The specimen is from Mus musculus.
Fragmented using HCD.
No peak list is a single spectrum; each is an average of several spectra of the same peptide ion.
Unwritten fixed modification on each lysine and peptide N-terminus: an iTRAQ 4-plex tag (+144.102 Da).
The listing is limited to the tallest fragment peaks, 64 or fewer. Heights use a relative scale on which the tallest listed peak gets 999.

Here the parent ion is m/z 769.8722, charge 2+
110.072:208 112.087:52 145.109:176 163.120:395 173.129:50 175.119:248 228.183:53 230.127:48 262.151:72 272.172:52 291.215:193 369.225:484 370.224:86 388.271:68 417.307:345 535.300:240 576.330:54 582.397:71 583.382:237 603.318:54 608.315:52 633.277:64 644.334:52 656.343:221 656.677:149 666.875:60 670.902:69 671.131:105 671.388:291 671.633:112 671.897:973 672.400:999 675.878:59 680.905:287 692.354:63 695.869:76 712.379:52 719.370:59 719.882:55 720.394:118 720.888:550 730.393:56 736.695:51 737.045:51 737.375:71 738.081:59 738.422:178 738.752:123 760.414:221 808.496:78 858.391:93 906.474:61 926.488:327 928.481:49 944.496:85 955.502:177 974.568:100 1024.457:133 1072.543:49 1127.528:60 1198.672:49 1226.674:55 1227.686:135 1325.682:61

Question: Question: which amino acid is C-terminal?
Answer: R, arginine.

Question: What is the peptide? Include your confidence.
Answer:
* KPS[Phospho]PQPS[Phospho]PPR 0.99

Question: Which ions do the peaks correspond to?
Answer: 112.087 is immonium R-NH3, 145.109 is tag ion, 175.119 is y1+, 272.172 is y2+, 369.225 is y3+, 370.224 is y3+ iso1, 417.307 is b1+, 535.300 is y5-H3PO4+, 583.382 is b3-H3PO4+, 633.277 is y5+, 720.888 is precursor-H3PO4++, 808.496 is b5-H3PO4+, 858.391 is y7+, 906.474 is b5+, 1024.457 is y9-H3PO4+, 1072.543 is b7-H3PO4+

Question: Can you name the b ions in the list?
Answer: b1 and b5.

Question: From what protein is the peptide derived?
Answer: Cyclin-K (Ccnk, O88874), residues 323 to 332.

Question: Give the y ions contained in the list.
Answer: y1, y2, y3, y5 and y7.